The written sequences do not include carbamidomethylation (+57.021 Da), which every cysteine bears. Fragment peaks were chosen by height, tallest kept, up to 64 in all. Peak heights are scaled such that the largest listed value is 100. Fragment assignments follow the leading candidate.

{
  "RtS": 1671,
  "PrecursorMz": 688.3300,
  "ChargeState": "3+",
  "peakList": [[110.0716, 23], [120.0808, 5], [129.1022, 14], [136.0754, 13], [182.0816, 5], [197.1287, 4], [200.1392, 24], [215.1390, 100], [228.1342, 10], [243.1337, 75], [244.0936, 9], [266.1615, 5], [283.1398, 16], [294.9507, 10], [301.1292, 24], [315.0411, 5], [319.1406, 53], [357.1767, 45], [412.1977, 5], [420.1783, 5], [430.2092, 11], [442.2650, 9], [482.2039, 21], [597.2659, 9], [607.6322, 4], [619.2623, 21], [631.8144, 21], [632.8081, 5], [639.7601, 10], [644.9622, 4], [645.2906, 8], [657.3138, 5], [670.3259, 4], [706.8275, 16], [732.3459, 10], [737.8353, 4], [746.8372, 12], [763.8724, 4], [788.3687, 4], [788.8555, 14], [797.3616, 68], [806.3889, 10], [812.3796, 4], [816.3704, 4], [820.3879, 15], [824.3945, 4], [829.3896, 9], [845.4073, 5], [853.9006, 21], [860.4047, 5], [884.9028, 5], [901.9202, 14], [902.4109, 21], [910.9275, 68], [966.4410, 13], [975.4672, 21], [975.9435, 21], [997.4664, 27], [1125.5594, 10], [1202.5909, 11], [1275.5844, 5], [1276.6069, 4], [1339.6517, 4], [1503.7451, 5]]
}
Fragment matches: 110.07 = imm. H, 136.08 = imm. Y, 182.08 = y1, 200.14 = int NI-28, 215.14 = a2, 228.13 = int NI, 243.13 = b2, 244.09 = int EN, 266.16 = int HK, 301.13 = y2-18, 319.14 = y2, 357.18 = b3, 482.20 = y3, 619.26 = y4, 631.81 = y9^2+, 657.31 = b11-18^2+, 732.35 = y5, 737.84 = y11-18^2+, 746.84 = y11^2+, 788.86 = y12-17^2+, 797.36 = y12^2+, 853.90 = y13^2+, 860.40 = y6, 901.92 = y14-18^2+, 902.41 = y14-17^2+, 910.93 = y14^2+, 966.44 = y15-18^2+, 997.47 = y7, 1125.56 = y8
Candidate: LENITDDHKHQIHYHY, 99%
Mods: none; Chemical formula: C92H131N27O28; Calculated monoisotopic mass: 2061.9657 Da; Protein: Interferon-induced protein with tetratricopeptide repeats 5 (IFIT5, Q13325); Species: Homo sapiens; Precursor neutral mass: 2061.968 Da

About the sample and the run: The sample originates from Homo sapiens. Fragment ions were generated by HCD.